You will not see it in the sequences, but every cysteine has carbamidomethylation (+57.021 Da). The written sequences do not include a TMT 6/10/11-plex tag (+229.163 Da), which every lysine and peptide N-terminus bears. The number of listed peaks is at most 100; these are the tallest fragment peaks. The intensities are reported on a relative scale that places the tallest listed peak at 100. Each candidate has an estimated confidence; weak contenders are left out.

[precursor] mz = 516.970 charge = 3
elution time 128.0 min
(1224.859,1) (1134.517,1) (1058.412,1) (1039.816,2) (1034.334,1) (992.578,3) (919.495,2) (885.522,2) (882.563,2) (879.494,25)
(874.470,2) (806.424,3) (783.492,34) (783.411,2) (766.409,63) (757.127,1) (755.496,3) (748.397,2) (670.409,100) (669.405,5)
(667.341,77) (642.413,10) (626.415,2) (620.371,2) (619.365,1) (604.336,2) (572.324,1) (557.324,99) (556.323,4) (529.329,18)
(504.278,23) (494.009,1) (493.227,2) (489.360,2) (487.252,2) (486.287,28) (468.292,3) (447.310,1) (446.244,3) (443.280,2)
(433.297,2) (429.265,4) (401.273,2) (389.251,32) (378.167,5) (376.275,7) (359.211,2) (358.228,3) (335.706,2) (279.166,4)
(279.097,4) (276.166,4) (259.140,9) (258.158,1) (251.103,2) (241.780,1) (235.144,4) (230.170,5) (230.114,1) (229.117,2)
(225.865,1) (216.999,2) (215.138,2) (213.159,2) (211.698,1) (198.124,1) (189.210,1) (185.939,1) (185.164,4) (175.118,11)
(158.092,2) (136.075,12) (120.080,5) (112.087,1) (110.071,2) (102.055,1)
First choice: GAAGALLVYDITR
Chance of being right: 0.99
Modifications: only the fixed ones
Formula: C67[13C]4H118N17[15N]O20
Calculated monoisotopic mass: 1547.8874 Da
Explained intensity: 88%
Backbone bonds with an ion: 11 of 12
Measured neutral mass: 1547.888 Da
Residues the ladder does not order: G1-A2
Matched peaks: 670.409 = b6, 557.324 = b5, 667.341 = y5, 766.409 = y6, 783.492 = b7, 389.251 = y3, 486.287 = b4, 879.494 = y7, 504.278 = y4, 529.329 = a5, 136.075 = immonium Y, 175.118 = y1, 642.413 = a6, 259.140 = y2-NH3, 230.170 = whole tag, 378.167 = internal VYD, 276.166 = y2, 185.164 = internal LV-CO, 279.097 = internal YD, 429.265 = b3, 358.228 = b2, 755.496 = a7, 992.578 = y8, 493.227 = internal YDIT, 487.252 = y4-NH3, 213.159 = internal LV, 882.563 = b8, 158.092 = y1-NH3, 748.397 = y6-H2O, 215.138 = internal IT, 229.117 = internal DI, 401.273 = a3, 251.103 = internal YD-CO, 258.158 = y2-H2O, 112.087 = immonium R-NH3

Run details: Sampled organism(s): Felis catus. Conditions of this sample: material: kidney medulla. Proteins were proteolysed with trypsin. Instrument = Orbitrap Fusion Lumos.